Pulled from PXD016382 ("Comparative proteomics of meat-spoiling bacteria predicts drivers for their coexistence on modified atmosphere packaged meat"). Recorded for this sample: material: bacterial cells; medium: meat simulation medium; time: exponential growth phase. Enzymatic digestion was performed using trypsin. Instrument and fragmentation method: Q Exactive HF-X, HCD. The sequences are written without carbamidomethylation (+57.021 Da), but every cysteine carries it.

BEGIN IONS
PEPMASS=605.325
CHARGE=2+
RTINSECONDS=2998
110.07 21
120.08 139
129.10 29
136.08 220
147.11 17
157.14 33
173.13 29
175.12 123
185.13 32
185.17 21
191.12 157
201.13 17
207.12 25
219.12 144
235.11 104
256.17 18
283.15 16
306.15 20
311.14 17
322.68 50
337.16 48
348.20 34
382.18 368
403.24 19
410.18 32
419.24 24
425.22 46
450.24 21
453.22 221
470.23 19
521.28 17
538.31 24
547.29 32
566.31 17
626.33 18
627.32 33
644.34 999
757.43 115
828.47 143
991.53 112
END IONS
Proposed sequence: AFYAIPGSLDR (high, 99%)
Mods: none | Elemental formula: C56H84N14O16 | Explained intensity: 92% | Bonds covered: 7 of 10 | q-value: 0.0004 | Neutral mass: 1208.635 Da | Residues the ladder does not order: A1-F2, G7-S8, L9-D10
Explained peaks:
mz,ion
175.12,y1 +R
403.24,y3 +LD
547.29,y5 +GS
644.34,y6 +P
322.68,y6^2
757.43,y7 +I
828.47,y8 +A
991.53,y9 +Y
219.12,b2 +AF
382.18,b3 +Y
453.22,b4 +A
566.31,b5 +I
626.33,y6-18
627.32,y6-17
191.12,a2
425.22,a4
538.31,a5
157.14,int AI-28
173.13,int SL-28
185.13,int AI
201.13,int SL
207.12,int YA-28
235.11,int YA
283.15,int FY-28
311.14,int FY
348.20,int YAI
470.23,int PGSLD
120.08,imm. F
136.08,imm. Y